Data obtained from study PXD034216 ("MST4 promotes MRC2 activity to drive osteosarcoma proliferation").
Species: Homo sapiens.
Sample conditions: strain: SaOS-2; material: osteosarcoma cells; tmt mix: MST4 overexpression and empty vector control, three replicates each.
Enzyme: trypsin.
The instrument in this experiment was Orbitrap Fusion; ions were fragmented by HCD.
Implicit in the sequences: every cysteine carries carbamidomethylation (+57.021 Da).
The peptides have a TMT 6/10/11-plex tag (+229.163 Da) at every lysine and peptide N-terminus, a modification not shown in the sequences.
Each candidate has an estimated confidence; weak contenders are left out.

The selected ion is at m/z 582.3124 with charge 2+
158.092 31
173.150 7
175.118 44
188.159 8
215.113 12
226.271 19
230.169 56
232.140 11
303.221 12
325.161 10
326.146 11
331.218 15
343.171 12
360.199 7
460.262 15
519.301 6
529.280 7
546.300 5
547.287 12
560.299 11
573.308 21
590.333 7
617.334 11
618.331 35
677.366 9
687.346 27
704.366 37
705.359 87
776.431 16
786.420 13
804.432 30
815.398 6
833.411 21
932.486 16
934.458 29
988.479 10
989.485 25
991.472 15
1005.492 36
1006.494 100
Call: TESASVQGR
Probability: 0.99
Competing matches: none in contention
Formula: C44[13C]4H83N14[15N]O18
Monoisotopic mass: 1162.6145 Da
Matched intensity: 67%
Bonds covered: 8 of 8
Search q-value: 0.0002
Source protein: Ribosome-binding protein 1 (RRBP1, Q9P2E9)
Position in protein: 600-608
Protein's organism: Homo sapiens
Explained peaks: y1-NH3 at 158.092, y1 at 175.118, y2-NH3 at 215.113, whole tag at 230.169, y2 at 232.140, a1 at 303.221, b1 at 331.218, y3-NH3 at 343.171, y3 at 360.199, b2 at 460.262, a3 at 519.301, b3-H2O at 529.280, y5 at 546.300, b3 at 547.287, p-H2O++ at 573.308, a4 at 590.333, y6 at 617.334, b4 at 618.331, a5 at 677.366, b5-H2O at 687.346, y7 at 704.366, b5 at 705.359, a6 at 776.431, b6-H2O at 786.420, b6 at 804.432, y8-H2O at 815.398, y8 at 833.411, b7 at 932.486